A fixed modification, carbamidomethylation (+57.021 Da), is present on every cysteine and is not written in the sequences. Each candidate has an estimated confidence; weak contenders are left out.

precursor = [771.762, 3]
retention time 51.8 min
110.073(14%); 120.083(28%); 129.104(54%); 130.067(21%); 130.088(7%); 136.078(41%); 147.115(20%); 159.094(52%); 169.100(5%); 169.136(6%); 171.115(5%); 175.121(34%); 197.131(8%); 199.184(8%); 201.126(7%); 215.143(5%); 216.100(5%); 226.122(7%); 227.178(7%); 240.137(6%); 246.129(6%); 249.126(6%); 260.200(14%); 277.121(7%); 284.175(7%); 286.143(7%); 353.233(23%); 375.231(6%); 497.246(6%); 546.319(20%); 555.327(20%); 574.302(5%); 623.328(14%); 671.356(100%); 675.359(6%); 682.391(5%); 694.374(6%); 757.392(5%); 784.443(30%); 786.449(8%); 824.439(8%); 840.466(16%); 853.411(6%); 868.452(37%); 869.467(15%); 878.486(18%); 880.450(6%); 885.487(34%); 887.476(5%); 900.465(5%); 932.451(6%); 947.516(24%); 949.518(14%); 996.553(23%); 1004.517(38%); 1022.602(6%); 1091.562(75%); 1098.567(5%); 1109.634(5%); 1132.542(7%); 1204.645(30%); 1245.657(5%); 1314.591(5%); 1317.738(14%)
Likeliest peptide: PVRPMTWKLLSGYLPANVDR
Est. probability: 0.99
Other possibilities: -
Chemical formula: C106H169N29O27S
Intensity explained: 60%
Backbone bonds with an ion: 12 of 19
Organism: Homo sapiens
Precursor neutral mass: 2312.264 Da
Peak labels: imm Y (136.078), imm W (159.094), int(PA) (169.100), a2 (169.136), y1 (175.121), b2 (197.131), int(LL-CO) (199.184), int(LS) (201.126), int(LL) (227.178), b3 (353.233), b9-H2O(2+) (546.319), b9(2+) (555.327), y5 (574.302), y6 (671.356), y7 (784.443), a7 (840.466), b7 (868.452), y8 (947.516), b8 (996.553), y9 (1004.517), y10 (1091.562), b9 (1109.634), y11 (1204.645), y12 (1317.738)

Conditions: Sample: Homo sapiens. Protein cleavage by trypsin. The technique used to fragment the peptides was HCD.